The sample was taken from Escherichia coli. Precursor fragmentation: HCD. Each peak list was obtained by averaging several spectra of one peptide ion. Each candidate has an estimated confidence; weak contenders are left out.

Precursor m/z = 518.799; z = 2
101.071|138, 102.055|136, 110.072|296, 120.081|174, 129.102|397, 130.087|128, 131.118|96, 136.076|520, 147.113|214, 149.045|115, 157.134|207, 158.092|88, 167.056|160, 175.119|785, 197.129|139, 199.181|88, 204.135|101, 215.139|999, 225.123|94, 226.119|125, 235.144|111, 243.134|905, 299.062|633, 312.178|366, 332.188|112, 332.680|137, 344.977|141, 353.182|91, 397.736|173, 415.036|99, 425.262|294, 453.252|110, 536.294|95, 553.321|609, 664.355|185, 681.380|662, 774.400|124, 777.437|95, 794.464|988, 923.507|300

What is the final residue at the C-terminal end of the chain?
R, that is, arginine.

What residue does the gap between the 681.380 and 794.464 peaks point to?
Peak-to-peak difference 113.084; matches leucine or isoleucine (L/I), residue mass 113.084.

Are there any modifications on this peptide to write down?
No, none to report.

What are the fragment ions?
mz,ion
175.119,y_1 +R
312.178,y_2 +H
425.262,y_3 +L
553.321,y_4 +Q
681.380,y_5 +Q
794.464,y_6 +L
397.736,y_6++
923.507,y_7 +E
243.134,b_2 +LE
158.092,y_1-NH3
536.294,y_4-NH3
664.355,y_5-NH3
332.680,y_5-NH3++
777.437,y_6-NH3
453.252,y_7-H2O++
225.123,b_2-H2O
215.139,a_2
101.071,imm. Q
102.055,imm. E
110.072,imm. H

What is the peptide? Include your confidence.
LELQQLHR (firm, 99%)

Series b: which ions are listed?
b2.

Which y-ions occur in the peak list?
y1, y2, y3, y4, y5, y6 and y7.